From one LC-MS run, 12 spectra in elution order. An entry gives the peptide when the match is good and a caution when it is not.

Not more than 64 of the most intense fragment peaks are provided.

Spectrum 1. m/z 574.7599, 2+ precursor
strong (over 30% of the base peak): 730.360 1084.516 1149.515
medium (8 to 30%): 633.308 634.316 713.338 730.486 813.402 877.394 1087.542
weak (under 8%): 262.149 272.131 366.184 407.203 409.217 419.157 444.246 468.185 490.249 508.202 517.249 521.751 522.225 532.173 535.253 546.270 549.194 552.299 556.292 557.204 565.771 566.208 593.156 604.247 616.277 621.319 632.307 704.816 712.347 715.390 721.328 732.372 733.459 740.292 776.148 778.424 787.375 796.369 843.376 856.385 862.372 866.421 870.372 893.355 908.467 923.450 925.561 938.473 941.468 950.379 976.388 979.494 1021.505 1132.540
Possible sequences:
- N[Deamidated]GVM[Oxidation]PSHFSR (prob. 98%)
Precursor mass error: -2.4 ppm; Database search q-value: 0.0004; Protein's organism: Homo sapiens; Precursor neutral mass: 1147.505 Da
Peaks accounted for: 262.149 = y2, 409.217 = y3, 546.270 = y4, 633.308 = y5, 730.360 = y6, 877.394 = y7, 517.249 = y9^2+, 419.157 = b4, 740.292 = b7, 616.277 = y5-17, 712.347 = y6-18, 713.338 = y6-17

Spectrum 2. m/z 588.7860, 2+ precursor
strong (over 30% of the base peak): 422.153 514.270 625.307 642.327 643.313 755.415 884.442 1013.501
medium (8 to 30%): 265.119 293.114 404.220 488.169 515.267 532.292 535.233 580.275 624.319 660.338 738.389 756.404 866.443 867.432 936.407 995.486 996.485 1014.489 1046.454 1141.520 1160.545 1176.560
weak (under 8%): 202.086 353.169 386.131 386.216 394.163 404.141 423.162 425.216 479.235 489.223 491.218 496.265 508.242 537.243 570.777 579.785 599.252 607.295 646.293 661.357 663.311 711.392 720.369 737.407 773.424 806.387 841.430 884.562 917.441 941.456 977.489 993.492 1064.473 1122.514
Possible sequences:
- YEELQQT[Dehydrated]AGR (prob. 80%)
Precursor neutral mass: 1175.557 Da
Peaks accounted for: 386.216 = y4, 514.270 = y5, 642.327 = y6, 755.415 = y7, 884.442 = y8, 1013.501 = y9, 293.114 = b2, 422.153 = b3, 535.233 = b4, 663.311 = b5, 496.265 = y5-18, 624.319 = y6-18, 625.307 = y6-17, 737.407 = y7-18, 738.389 = y7-17, 866.443 = y8-18, 867.432 = y8-17, 995.486 = y9-18, 996.485 = y9-17, 404.141 = b3-18, 265.119 = a2, 394.163 = a3, 579.785 = parent-18^2+, 580.275 = parent-17^2+, 1176.560 = parent

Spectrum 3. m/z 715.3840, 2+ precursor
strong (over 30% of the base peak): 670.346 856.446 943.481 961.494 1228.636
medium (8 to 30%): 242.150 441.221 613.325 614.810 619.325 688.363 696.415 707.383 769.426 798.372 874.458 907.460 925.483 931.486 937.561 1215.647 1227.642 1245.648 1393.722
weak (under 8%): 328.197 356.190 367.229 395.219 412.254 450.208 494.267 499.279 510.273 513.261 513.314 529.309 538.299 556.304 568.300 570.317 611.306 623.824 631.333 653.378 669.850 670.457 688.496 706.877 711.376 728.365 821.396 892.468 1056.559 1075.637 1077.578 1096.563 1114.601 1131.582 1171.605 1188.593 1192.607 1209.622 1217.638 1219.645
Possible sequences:
- AIGGGLSSVGGGSST[Dehydrated]IK (prob. 40%)
- AIGGGLSSVGGGSS[Dehydrated]TIK (prob. 30%)
- AIGGGLSSVGGGS[Dehydrated]STIK (prob. 20%)
Precursor neutral mass: 1428.753 Da
Peaks accounted for for the first candidate: 631.333 = y7, 688.363 = y8, 874.458 = y10, 961.494 = y11, 1131.582 = y13, 1188.593 = y14, 1245.648 = y15, 242.150 = b3, 356.190 = b5, 556.304 = b7, 856.446 = b11, 412.254 = y4-18, 499.279 = y5-18, 613.325 = y7-18, 670.346 = y8-18, 769.426 = y9-18, 943.481 = y11-18, 1056.559 = y12-18, 1171.605 = y14-17, 1227.642 = y15-18, 1228.636 = y15-17, 614.810 = y15-17^2+, 538.299 = b7-18, 328.197 = a5, 706.877 = parent-17^2+

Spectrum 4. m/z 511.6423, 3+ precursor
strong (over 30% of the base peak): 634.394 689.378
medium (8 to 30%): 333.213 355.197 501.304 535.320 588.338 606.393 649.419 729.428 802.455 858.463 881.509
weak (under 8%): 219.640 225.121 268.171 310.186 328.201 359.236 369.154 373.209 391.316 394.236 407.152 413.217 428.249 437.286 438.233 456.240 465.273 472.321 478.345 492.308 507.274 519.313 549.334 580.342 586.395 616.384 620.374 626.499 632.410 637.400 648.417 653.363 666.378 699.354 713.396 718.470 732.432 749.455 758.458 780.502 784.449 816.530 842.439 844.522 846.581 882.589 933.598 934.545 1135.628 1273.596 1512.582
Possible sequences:
- [Glu->pyro-Glu]-EVVKPVPITSPAVSK (prob. 70%)
Precursor neutral mass: 1531.905 Da
Peaks accounted for: 333.213 = y3, 501.304 = y5, 588.338 = y6, 689.378 = y7, 802.455 = y8, 219.640 = b4^2+, 535.320 = b5, 634.394 = b6, 844.522 = b8, 784.449 = y8-18, 881.509 = y9-18, 616.384 = b6-18, 606.393 = a6, 816.530 = a8, 355.197 = int(SPAV)

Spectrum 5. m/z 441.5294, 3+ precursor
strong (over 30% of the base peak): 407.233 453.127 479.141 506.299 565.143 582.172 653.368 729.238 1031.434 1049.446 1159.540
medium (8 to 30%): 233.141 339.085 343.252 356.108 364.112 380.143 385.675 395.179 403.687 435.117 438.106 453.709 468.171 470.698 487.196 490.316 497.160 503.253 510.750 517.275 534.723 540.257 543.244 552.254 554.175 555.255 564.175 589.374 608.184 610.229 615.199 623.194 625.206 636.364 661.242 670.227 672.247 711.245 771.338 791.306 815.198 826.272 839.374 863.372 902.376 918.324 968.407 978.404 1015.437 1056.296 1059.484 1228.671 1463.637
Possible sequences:
- TTAENEFVM[Oxidation]LK and an aluminium ion in place of three protons (+23.958 Da), position not fixed by the fragments (prob. 90%)
Protein's organism: Homo sapiens; Precursor neutral mass: 1321.566 Da
Peaks accounted for: 407.233 = y3, 506.299 = y4, 653.368 = y5, 403.687 = y6^2+, 1049.446 = y8, 670.227 = b6, 395.179 = y6-17^2+, 1031.434 = y8-18

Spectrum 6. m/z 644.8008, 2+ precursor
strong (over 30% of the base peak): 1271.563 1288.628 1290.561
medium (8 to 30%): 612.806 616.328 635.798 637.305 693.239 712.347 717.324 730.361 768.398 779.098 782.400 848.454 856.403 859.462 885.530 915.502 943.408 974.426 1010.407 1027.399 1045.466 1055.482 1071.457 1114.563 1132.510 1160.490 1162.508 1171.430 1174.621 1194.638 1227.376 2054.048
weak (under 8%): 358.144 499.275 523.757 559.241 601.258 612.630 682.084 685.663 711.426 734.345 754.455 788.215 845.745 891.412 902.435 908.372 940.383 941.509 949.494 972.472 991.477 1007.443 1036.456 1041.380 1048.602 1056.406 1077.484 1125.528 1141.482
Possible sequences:
- KDAEDW[Oxidation]FFSK (prob. 70%)
Precursor neutral mass: 1287.587 Da
Peaks accounted for: 730.361 = y5, 974.426 = y7, 1045.466 = y8, 1160.490 = y9, 559.241 = b5, 908.372 = b7, 712.347 = y5-18, 635.798 = parent-18^2+

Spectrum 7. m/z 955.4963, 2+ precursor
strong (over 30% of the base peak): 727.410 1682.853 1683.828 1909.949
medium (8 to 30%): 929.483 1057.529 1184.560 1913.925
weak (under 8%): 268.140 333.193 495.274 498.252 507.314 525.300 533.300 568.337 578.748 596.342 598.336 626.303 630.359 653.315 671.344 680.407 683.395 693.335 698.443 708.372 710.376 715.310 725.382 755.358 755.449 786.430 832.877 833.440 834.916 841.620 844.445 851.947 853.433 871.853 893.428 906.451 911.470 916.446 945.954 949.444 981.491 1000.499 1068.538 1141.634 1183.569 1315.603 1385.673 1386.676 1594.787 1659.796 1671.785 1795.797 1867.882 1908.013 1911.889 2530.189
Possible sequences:
- NLPSLAKQ[Deamidated]GASDPPTVASR (prob. 55%)
Precursor neutral mass: 1908.978 Da
Peaks accounted for: 333.193 = y3, 533.300 = y5, 630.359 = y6, 727.410 = y7, 929.483 = y9, 1000.499 = y10, 1057.529 = y11, 1682.853 = y17, 525.300 = b5, 596.342 = b6, 710.376 = y7-17, 911.470 = y9-18, 833.440 = y17-17^2+

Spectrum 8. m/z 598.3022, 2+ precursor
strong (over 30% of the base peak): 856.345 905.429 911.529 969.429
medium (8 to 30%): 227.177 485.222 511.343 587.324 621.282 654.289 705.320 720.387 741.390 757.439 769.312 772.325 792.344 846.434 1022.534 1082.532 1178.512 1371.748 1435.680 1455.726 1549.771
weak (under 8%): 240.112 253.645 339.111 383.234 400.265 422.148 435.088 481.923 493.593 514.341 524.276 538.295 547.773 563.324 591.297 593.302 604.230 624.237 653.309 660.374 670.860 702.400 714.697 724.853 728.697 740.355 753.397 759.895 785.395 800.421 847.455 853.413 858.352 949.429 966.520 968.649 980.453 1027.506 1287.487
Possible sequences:
- LLLSDM[Oxidation]WSSK (prob. 50%)
- LLLSDMW[Oxidation]SSK (prob. 25%)
Precursor neutral mass: 1194.590 Da
Peaks accounted for for the first candidate: 654.289 = y5, 769.312 = y6, 856.345 = y7, 969.429 = y8, 485.222 = y8^2+, 1082.532 = y9, 227.177 = b2, 705.320 = y6-64, 792.344 = y7-64, 905.429 = y8-64

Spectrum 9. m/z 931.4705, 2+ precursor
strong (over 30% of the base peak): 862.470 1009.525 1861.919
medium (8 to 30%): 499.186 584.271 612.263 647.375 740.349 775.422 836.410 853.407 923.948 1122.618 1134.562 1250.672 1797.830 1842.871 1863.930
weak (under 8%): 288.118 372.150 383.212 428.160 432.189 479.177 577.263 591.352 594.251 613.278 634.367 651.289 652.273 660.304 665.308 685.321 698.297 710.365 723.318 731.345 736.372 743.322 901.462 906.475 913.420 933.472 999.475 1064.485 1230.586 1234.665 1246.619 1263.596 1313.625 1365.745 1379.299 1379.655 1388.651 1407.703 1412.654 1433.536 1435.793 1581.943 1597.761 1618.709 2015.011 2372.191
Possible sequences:
- YTM[Dioxidation]ALQIFSQGGISSVK (prob. 40%)
Precursor neutral mass: 1860.926 Da
Peaks accounted for: 647.375 = y7, 775.422 = y8, 862.470 = y9, 1009.525 = y10, 1122.618 = y11, 1250.672 = y12, 499.186 = b4, 612.263 = b5, 853.407 = b7, 594.251 = b5-18, 584.271 = a5

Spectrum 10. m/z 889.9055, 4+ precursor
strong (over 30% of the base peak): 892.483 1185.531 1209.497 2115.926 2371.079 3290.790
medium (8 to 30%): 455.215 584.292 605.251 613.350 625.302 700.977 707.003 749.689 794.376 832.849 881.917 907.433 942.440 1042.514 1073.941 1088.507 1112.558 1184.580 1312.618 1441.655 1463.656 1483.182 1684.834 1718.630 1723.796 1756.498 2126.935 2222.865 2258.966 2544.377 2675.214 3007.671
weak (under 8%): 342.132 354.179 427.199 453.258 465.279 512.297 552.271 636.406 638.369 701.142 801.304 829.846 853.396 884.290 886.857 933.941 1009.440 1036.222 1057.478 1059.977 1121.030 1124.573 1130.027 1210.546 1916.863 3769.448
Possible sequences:
- LGLGIDEDEVAAEEPNAAVPDEIPPLEGDEDASR, carrying an aluminium ion in place of three protons (+23.958 Da) at an undetermined site (prob. 40%)
Precursor neutral mass: 3555.593 Da
Peaks accounted for: 1185.531 = y11, 2115.926 = y20, 942.440 = b9, 1112.558 = b11, 1312.618 = b13, 1441.655 = b14, 1723.796 = b17, 2258.966 = b22

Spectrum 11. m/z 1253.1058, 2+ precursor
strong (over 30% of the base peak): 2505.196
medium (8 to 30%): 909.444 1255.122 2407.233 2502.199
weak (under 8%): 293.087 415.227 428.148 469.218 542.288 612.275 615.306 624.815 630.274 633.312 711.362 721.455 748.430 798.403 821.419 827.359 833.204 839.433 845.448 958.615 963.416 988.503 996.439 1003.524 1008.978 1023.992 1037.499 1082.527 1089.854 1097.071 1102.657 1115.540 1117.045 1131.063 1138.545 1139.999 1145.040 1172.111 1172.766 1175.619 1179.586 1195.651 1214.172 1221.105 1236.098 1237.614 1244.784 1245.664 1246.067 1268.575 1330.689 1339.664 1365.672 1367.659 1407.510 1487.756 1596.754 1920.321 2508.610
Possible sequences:
- LLDFGSLS[Phospho]NLQVTQPTVGM[Oxidation]NFK (prob. 70%)
- LLDFGS[Phospho]LSNLQVTQPTVGM[Oxidation]NFK (prob. 15%)
Protein's organism: Homo sapiens; Precursor neutral mass: 2504.197 Da
Peaks accounted for for the first candidate: 612.275 = y5, 909.444 = y8, 1037.499 = y9, 1138.545 = y10, 1237.614 = y11, 1365.672 = y12, 1008.978 = y18^2+, 633.312 = b6, 1268.575 = b11, 1367.659 = b12, 1596.754 = b14, 845.448 = y8-64, 615.306 = b6-18, 1221.105 = parent-64^2+, 2505.196 = parent

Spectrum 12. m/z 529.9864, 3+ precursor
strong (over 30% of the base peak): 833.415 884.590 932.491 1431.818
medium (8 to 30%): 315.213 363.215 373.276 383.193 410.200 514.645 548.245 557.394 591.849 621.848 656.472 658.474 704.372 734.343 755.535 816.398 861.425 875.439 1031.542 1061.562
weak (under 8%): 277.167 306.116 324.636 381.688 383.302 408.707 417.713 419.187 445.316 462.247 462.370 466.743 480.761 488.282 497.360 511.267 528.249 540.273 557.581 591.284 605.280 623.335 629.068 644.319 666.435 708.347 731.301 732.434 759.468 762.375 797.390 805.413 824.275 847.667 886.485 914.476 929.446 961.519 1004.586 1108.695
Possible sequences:
- ALT[Dehydrated]GHLEEVVLALLK (prob. 20%)
- ALTGHLE[Dehydrated]EVVLALLK (prob. 15%)
Precursor neutral mass: 1586.937 Da
Peaks accounted for for the first candidate: 373.276 = y3, 557.394 = y5, 656.472 = y6, 755.535 = y7, 884.590 = y8, 462.247 = b5, 704.372 = b7, 833.415 = b8, 932.491 = b9, 466.743 = b9^2+, 1031.542 = b10, 1108.695 = y10-18, 914.476 = b9-18

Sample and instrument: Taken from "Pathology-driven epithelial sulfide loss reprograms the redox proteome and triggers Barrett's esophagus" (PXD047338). Sample species: Homo sapiens. Biopsies lysed in HEN buffer with NBF-Cl; persulfidated proteins enriched (dimedone-based switch) or total proteome after methanol/chloroform precipitation; trypsin digestion, HLB desalting; nanoLC C18 gradient, timsTOF Pro 2 PASEF DDA; PEAKS Online. The sample: material: esophageal biopsy. Protease for the digest: trypsin. Mass spectrometer used: timsTOF Pro 2.